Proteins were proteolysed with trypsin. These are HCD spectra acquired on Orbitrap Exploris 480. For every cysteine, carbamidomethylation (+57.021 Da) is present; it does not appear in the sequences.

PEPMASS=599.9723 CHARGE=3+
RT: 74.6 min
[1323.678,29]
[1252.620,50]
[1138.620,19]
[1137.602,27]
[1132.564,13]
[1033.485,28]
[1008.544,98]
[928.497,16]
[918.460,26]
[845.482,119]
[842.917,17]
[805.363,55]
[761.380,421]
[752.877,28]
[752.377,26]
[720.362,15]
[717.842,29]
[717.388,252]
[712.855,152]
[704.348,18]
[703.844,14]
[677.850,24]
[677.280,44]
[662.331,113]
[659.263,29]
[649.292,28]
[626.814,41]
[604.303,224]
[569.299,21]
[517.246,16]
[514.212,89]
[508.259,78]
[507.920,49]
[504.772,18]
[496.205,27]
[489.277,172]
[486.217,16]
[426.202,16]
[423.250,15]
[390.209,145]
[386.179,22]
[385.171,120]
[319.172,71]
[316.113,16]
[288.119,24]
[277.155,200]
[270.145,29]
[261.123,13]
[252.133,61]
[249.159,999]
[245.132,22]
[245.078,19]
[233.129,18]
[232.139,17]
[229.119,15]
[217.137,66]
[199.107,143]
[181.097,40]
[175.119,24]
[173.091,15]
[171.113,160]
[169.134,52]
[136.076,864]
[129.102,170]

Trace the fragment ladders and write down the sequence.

Precursor: m/z 599.9723; charge: 3+; neutral mass: 1796.895 Da.

y ladder from the C-terminus, baseline water + proton = 19.018:
y1 175.119: +156.101 = R
y2 232.139: +57.020 = G
y3 319.172: +87.033 = S
y4 390.209: +71.037 = A
y5 489.277: +99.068 = V
y6 604.303: +115.026 = D
y7 717.388: +113.085 = L/I
y8 845.482: +128.094 = K
y9 1008.544: +163.062 = Y
y10 1137.602: +129.058 = E
y11 1252.620: +115.018 = D
Interval from the last y ion to the full peptide (MH+): 545.28 = residues not identified by this step

These steps get as far as (545.28 Da)DEYKLDVASGR, leaving the gaps open. I and L are not distinguished.

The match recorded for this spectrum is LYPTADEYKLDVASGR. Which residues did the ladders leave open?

Gap 545.28 -> LYPTA (545.285)
Its calculated mass is 1796.894 Da, and the precursor gives 1796.895.

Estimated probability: 0.99
Explained peaks: 249.159 [a2], 136.076 [imm(Y)], 761.380 [y14(2+)], 717.388 [y7], 604.303 [y6], 277.155 [b2], 489.277 [y5], 171.113 [internal VA], 712.855 [y13(2+)], 390.209 [y4], 199.107 [internal PT], 385.171 [internal PTAD], 845.482 [y8], 662.331 [y12(2+)], 1008.544 [y9], 514.212 [internal PTADE], 508.259 [y14(3+) M+1], 319.172 [y3], 252.133 [internal PTA-18], 1252.620 [y11], 507.920 [y14(3+)], 677.280 [internal PTADEY], 626.814 [y11(2+)], 181.097 [internal PT-18], 270.145 [internal PTA], 752.877 [y14-17(2+)], 1137.602 [y10], 752.377 [y14-18(2+)], 288.119 [internal TAD], 175.119 [y1], 569.299 [y10(2+)], 245.078 [internal DE], 233.129 [internal YP-28], 704.348 [y13-17(2+)], 504.772 [y9(2+)], 842.917 [y15(2+)], 232.139 [y2], 316.113 [internal ADE], 423.250 [y8(2+)], 229.119 [internal LD], 173.091 [internal TA], 703.844 [y13-18(2+)], 261.123 [internal YP]